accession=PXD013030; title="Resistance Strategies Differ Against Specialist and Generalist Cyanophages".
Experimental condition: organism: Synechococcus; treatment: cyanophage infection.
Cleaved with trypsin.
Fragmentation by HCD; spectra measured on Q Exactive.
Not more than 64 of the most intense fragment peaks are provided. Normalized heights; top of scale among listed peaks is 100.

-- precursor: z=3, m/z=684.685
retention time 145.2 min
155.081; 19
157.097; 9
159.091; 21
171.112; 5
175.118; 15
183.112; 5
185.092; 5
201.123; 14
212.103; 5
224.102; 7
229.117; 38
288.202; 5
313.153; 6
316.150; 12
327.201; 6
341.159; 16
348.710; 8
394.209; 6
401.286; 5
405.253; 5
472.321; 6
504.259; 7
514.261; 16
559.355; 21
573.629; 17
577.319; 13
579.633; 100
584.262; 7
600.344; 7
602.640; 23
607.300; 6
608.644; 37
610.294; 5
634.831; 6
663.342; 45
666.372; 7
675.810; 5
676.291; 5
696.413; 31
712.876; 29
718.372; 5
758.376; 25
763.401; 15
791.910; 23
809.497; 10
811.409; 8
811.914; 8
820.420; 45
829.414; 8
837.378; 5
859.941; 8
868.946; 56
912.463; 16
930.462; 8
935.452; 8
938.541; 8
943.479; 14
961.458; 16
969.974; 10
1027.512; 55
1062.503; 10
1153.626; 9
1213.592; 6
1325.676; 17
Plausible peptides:
1. IDSPGGTVGDSQEIH(ox)AALLR, doubtful, 30%
2. other, leaning, 70%
Measured neutral mass: 2051.033 Da
Explained peaks: 175.118 [y1] | 288.202 [y2] | 401.286 [y3] | 472.321 [y4] | 696.413 [y6] | 348.710 [y6++] | 809.497 [y7] | 405.253 [y7++] | 938.541 [y8] | 1153.626 [y10] | 577.319 [y10++] | 634.831 [y11++] | 1325.676 [y12] | 663.342 [y12++] | 712.876 [y13++] | 763.401 [y14++] | 791.910 [y15++] | 820.420 [y16++] | 868.946 [y17++] | 579.633 [y17+++] | 912.463 [y18++] | 608.644 [y18+++] | 969.974 [y19++] | 229.117 [b2] | 316.150 [b3] | 811.409 [y16-H2O++] | 811.914 [y16-NH3++] | 859.941 [y17-H2O++] | 961.458 [y19-NH3++] | 930.462 [b19-H2O++] | 201.123 [a2] | 155.081 [int PG] | 157.097 [int VG] | 185.092 [int SP] | 212.103 [int PGG]